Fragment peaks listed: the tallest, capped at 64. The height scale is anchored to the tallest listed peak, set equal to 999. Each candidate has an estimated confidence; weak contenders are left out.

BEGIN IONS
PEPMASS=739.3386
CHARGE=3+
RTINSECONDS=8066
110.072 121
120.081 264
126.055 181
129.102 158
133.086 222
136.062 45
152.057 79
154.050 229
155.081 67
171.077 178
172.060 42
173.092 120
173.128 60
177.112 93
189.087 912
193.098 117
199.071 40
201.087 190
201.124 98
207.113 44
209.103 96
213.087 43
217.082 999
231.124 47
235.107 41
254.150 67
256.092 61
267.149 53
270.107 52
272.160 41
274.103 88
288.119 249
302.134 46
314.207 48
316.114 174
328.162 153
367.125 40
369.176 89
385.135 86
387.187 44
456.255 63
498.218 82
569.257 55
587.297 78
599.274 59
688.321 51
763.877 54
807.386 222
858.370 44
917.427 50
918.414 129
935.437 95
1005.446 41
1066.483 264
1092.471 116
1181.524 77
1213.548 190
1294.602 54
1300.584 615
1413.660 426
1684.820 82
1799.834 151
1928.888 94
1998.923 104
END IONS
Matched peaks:
mz,ion
328.162,y3+ +HAT
456.255,y4+ +K
587.297,y5+ +M
807.386,y7+ +GY
935.437,y8+ +Q
1066.483,y9+ +M
1213.548,y10+ +F
1300.584,y11+ +S
1413.660,y12+ +L
763.877,y13++ +L
1684.820,y15+ +AS
1799.834,y16+ +D
1928.888,y17+ +E
217.082,b2+ +SE
288.119,b3+ +A
173.092,y2-H2O+
917.427,y8-H2O+
918.414,y8-NH3+
199.071,b2-H2O+
270.107,b3-H2O+
189.087,a2+
173.128,int(SL-CO)
201.087,int(EA)
201.124,int(SL)
207.113,int(SF-CO)
209.103,int(HA)
235.107,int(SF)
254.150,int(ASL-H2O)
256.092,int(DAS-H2O)
272.160,int(ASL)
274.103,int(DAS)
314.207,int(SLL)
316.114,int(AED)
387.187,int(DASL)
110.072,immonium H
120.081,immonium F
Possible sequences: {"SEAEDASLLSFMQGYMKHAT": "99%"}
PTMs: none
Mass error: +0.6 ppm
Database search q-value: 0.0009
Protein's organism: Homo sapiens
Measured neutral mass: 2214.994 Da
Residues whose order the peaks leave open: S1-E2, A6-S7, G14-Y15, H18-T20

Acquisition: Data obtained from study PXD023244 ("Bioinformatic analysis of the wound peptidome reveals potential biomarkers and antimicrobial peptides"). The sample derives from Homo sapiens. The sample: material: wound fluid; method: Q Exactive HF-X, label free, data-dependent acquisition. These peptides were analyzed without prior protease digestion.